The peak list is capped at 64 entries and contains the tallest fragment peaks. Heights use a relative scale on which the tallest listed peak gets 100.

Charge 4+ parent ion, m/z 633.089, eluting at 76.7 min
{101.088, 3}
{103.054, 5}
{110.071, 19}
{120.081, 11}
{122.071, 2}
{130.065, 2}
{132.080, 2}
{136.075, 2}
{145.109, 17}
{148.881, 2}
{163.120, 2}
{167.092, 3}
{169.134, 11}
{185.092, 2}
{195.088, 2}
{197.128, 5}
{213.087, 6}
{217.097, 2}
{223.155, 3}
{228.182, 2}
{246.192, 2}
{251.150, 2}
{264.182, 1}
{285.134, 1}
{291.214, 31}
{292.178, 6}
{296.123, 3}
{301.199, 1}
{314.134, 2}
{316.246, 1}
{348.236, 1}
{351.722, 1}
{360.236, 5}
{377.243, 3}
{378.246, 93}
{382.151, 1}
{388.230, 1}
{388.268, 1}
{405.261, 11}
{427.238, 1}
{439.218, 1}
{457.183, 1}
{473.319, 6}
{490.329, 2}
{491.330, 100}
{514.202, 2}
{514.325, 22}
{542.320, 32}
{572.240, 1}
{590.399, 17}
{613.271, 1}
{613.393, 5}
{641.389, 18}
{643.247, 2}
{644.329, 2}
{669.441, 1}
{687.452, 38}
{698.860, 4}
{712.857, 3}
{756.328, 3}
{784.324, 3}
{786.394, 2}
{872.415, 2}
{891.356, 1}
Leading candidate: (+144.10)-FLHVPDTFEGHFDGVPVISK(+144.10)
Probability: 99%
Formula: C114[13C]6H177N27[15N]2O31; Calculated monoisotopic mass: 2528.3307 Da; Backbone bonds with an ion: 14 of 19; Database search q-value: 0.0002; Neutral mass: 2528.327 Da
Marked peaks:
| m/z | ion |
|---|---|
| 291.214 | y1 |
| 378.246 | y2 |
| 491.330 | y3 |
| 590.399 | y4 |
| 687.452 | y5 |
| 292.178 | b1 |
| 405.261 | b2 |
| 542.320 | b3 |
| 641.389 | b4 |
| 427.238 | b6^2+ |
| 644.329 | b10^2+ |
| 712.857 | b11^2+ |
| 786.394 | b12^2+ |
| 872.415 | b14^2+ |
| 360.236 | y2-18 |
| 473.319 | y3-18 |
| 669.441 | y5-18 |
| 264.182 | a1 |
| 514.325 | a3 |
| 613.393 | a4 |
| 167.092 | internal-GH-28 |
| 169.134 | internal-VP-28 |
| 185.092 | internal-PD-28 |
| 195.088 | internal-GH |
| 197.128 | internal-VP |
| 213.087 | internal-PD |
| 223.155 | internal-LH-28 |
| 251.150 | internal-LH |
| 285.134 | internal-HF |
| 296.123 | internal-PDT-18 |
| 314.134 | internal-PDT |
| 457.183 | internal-GHFD |
| 110.071 | imm H |
| 120.081 | imm F |
| 145.109 | intact tag |

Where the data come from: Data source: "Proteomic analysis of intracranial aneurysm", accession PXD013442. Organism(s): Homo sapiens. Experimental condition: material: brain vessel tissue; groups in itraq mix: control and three intracranial aneurysm subgroups (pooled). The digesting enzyme was trypsin. Instrument used: LTQ Orbitrap. Fragmentation used: HCD.